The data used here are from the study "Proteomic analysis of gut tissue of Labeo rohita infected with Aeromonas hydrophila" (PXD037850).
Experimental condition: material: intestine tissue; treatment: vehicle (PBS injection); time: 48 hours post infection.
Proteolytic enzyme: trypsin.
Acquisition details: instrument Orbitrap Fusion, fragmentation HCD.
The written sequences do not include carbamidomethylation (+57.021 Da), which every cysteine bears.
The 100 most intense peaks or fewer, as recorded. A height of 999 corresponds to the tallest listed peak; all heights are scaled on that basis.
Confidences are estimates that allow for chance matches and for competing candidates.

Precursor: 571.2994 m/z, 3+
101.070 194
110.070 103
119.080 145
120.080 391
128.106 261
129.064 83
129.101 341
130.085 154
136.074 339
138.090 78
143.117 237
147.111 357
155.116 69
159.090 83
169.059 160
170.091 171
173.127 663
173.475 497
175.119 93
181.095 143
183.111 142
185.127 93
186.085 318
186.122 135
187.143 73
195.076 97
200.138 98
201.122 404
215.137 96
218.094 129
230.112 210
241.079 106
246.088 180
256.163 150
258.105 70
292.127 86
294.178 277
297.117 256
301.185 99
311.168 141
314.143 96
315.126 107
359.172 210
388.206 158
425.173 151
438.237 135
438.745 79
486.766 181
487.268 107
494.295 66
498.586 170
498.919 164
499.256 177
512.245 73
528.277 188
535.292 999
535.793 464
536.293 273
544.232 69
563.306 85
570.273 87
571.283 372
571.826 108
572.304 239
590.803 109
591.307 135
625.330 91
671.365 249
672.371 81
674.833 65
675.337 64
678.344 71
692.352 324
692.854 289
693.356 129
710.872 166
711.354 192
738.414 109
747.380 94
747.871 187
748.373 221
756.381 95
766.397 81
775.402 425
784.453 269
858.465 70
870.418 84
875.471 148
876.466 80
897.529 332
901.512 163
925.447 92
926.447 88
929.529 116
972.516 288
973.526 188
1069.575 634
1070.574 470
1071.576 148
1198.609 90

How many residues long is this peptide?
Length: 15 residues.

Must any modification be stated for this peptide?
No reportable modification.

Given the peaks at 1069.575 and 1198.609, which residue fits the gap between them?
The interval measures 129.034 and matches glutamate (E), residue mass 129.043.

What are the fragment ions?
147.111 y1, 294.178 y2, 494.295 y4, 625.330 y5, 738.414 y6, 875.471 y7, 438.237 y7^2, 972.516 y8, 486.766 y8^2, 1069.575 y9, 535.292 y9^2, 1198.609 y10, 692.352 y12^2, 756.381 y13^2, 201.122 b2, 129.101 y1-18, 130.085 y1-17, 590.803 y10-18^2, 747.380 y13-18^2, 747.871 y13-17^2, 183.111 b2-18, 311.168 b3-18, 173.127 a2, 301.185 a3, 297.117 internal-GQE-18, 314.143 internal-QGQ, 315.126 internal-GQE, 101.070 imm Q, 110.070 imm H, 120.080 imm F, 487.268 y8^2 13C, 535.793 y9^2 13C, 536.293 y9^2 13C2, 591.307 y10-18^2 13C, 692.854 y12^2 13C, 693.356 y12^2 13C2, 748.373 y13-17^2 13C, 973.526 y8 13C, 1070.574 y9 13C, 1071.576 y9 13C2

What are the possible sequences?
VTQGQEPPHLMSLFK
Reliability: 0.99
Alternatives: none
Looks chimeric with: NMLLVGVDGPK (2+, m/z 571.82): 246.088 b2, 359.172 b3, 671.365 y7, 784.453 y8, 897.529 y9